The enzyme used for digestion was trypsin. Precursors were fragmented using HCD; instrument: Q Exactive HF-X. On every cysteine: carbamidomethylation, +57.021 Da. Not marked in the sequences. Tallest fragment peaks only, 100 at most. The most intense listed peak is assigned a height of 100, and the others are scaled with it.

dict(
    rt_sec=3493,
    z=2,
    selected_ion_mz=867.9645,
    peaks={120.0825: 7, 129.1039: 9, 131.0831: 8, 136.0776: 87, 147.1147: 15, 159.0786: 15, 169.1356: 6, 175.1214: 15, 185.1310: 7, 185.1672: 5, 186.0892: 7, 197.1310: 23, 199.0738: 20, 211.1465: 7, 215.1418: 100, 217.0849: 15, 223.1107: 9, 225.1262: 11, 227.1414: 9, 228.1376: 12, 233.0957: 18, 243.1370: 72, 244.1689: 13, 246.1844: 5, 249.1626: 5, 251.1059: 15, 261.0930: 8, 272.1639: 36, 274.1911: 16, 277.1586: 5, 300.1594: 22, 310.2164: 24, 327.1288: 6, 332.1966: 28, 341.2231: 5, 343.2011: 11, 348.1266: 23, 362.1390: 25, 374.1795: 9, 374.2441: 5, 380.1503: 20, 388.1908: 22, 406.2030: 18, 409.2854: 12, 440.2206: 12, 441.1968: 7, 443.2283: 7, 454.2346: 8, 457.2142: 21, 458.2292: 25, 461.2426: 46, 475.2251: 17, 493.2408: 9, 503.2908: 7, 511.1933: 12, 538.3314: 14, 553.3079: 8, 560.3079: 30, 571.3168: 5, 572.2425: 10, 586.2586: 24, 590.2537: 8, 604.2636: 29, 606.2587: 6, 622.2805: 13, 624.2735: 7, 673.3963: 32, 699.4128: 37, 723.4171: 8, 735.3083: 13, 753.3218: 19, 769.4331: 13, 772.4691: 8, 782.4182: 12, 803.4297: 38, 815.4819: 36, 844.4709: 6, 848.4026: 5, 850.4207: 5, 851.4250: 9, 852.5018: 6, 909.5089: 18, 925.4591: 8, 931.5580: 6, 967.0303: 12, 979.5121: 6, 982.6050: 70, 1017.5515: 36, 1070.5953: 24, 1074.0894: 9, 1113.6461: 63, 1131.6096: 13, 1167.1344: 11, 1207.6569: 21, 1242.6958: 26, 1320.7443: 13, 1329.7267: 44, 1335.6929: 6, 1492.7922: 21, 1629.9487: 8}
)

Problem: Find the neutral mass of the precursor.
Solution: First m/z − 1.00728, then × 2: 1733.914 Da.

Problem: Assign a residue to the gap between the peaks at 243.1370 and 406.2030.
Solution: Peak-to-peak difference 163.0660; matches tyrosine (Y), residue mass 163.0633.

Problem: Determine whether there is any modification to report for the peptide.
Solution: None.

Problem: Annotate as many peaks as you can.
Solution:
* 129.1039 = y1-H2O
* 136.0776 = immonium Y
* 147.1147 = y1
* 169.1356 = internal-PV-CO
* 186.0892 = internal-GQ
* 197.1310 = internal-PV
* 199.0738 = internal-SE-H2O
* 211.1465 = internal-LP
* 215.1418 = a2
* 217.0849 = internal-SE
* 223.1107 = internal-YS-CO
* 225.1262 = b2-H2O
* 233.0957 = internal-YS-H2O
* 243.1370 = b2
* 249.1626 = internal-IY-CO
* 251.1059 = internal-YS
* 261.0930 = internal-EM
* 277.1586 = internal-IY
* 310.2164 = internal-LPV
* 332.1966 = y3
* 348.1266 = internal-SEM
* 362.1390 = internal-YSE-H2O
* 374.1795 = internal-EML
* 380.1503 = internal-YSE
* 388.1908 = b3-H2O
* 406.2030 = b3
* 409.2854 = internal-PVLV
* 443.2283 = y4-H2O
* 461.2426 = y4
* 475.2251 = b4-H2O
* 493.2408 = b4
* 511.1933 = internal-YSEM
* 538.3314 = internal-PVLVE
* 560.3079 = y5
* 604.2636 = b5-H2O
* 622.2805 = b5
* 673.3963 = y6
* 735.3083 = b6-H2O
* 753.3218 = b6
* 772.4691 = y7
* 848.4026 = b7-H2O
* 852.5018 = y8-NH3
* 982.6050 = y9
* 1113.6461 = y10
* 1242.6958 = y11
* 1329.7267 = y12
* 1492.7922 = y13

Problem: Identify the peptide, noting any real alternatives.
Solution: EIYSEMLPVLVEGQK
Certainty: 99%